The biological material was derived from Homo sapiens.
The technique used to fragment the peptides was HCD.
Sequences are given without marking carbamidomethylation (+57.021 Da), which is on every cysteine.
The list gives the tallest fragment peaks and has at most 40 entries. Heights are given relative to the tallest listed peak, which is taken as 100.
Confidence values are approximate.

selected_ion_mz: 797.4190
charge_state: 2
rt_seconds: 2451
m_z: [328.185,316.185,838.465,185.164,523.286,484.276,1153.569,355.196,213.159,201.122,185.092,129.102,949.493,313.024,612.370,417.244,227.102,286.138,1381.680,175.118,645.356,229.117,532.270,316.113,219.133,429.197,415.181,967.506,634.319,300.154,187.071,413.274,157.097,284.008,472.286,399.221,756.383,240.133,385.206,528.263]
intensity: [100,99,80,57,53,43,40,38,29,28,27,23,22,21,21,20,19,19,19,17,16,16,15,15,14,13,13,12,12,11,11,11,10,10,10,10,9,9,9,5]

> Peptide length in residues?
15 residues in total.

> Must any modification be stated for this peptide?
Nope.

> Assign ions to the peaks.
219.133 is y2, 316.185 is y3, 484.276 is y5, 612.370 is y6, 838.465 is y8, 967.506 is y9, 1153.569 is y11, 1381.680 is y13, 213.159 is b2, 328.185 is b3, 201.122 is y2-18, 949.493 is y9-18, 185.164 is a2, 157.097 is int. PS-28, 185.092 is int. PS, 187.071 is int. GE, 227.102 is int. EP, 229.117 is int. DL, 286.138 is int. DLG, 300.154 is int. LGE, 316.113 is int. GEE, 355.196 is int. PEK, 385.206 is int. VDLG, 415.181 is int. DLGE, 429.197 is int. LGEE, 523.286 is int. PEKPA

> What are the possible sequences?
IVDLGEEPEKPAPSL
ID confidence: 99%

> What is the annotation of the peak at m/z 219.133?
m/z 219.133 is assigned as y2, that is, the last 2 residues (SL), charge 1+.

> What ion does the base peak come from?
m/z 328.185 = b3; the first 3 residues (IVD), charge 1+.